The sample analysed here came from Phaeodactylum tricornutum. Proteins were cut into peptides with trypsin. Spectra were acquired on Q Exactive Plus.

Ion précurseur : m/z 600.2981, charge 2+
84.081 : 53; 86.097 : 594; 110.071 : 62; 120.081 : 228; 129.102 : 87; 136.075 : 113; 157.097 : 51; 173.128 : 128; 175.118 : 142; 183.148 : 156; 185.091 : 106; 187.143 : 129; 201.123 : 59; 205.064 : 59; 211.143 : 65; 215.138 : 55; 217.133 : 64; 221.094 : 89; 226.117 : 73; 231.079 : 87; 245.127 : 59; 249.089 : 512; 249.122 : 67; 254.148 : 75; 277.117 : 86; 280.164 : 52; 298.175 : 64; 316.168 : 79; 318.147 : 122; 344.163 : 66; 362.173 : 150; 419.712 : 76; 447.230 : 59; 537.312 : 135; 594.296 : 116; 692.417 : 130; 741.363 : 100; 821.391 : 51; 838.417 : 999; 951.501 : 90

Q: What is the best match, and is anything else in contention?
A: M(ox)TLPFFSNAR - 0.99

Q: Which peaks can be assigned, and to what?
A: {"175.118": "y1", "447.230": "y4", "594.296": "y5", "741.363": "y6", "838.417": "y7", "419.712": "y7++", "951.501": "y8", "249.089": "b2", "362.173": "b3", "821.391": "y7-NH3", "185.091": "b2-CH4SO", "231.079": "b2-H2O", "298.175": "b3-CH4SO", "344.163": "b3-H2O", "221.094": "a2", "183.148": "int LP-CO", "187.143": "int TL-CO", "211.143": "int LP", "215.138": "int TL", "217.133": "int PF-CO", "245.127": "int PF", "86.097": "immonium L/I", "120.081": "immonium F"}

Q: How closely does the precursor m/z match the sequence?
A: Theory gives m/z 600.2975; the error is then +1.0 ppm.

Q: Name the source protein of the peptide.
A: AAA+ ATPase domain-containing protein (PHATRDRAFT_42728, B7FPB9), residues 434 to 443.

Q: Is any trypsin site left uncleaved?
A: Zero.